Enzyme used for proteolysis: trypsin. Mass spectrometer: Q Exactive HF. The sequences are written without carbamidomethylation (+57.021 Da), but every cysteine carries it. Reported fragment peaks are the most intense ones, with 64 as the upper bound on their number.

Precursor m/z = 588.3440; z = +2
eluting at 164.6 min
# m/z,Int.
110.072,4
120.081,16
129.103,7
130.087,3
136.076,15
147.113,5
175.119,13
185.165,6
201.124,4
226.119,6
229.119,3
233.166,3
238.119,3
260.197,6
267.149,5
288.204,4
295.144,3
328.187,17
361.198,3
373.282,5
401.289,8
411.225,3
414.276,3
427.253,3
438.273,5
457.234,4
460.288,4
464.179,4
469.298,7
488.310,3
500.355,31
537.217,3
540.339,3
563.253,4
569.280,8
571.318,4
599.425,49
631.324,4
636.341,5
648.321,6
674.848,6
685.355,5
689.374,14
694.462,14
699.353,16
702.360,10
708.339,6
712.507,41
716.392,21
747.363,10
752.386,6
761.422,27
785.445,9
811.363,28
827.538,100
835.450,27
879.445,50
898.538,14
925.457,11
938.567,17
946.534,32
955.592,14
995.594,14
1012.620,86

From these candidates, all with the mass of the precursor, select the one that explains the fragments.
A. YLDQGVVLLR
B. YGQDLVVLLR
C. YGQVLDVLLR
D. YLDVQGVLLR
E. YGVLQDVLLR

B, peptide YGQDLVVLLR.

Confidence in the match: 99%
Marked peaks: 136.076 (immonium Y), 175.119 (y1), 201.124 (internal-DL-CO), 229.119 (internal-DL), 288.204 (y2), 328.187 (internal-DLV), 401.289 (y3), 414.276 (y7++), 427.253 (internal-DLVV), 464.179 (b4), 469.298 (y8-H2O++), 500.355 (y4), 599.425 (y5), 712.507 (y6), 827.538 (y7), 938.567 (y8-NH3), 955.592 (y8), 995.594 (y9-NH3), 1012.620 (y9)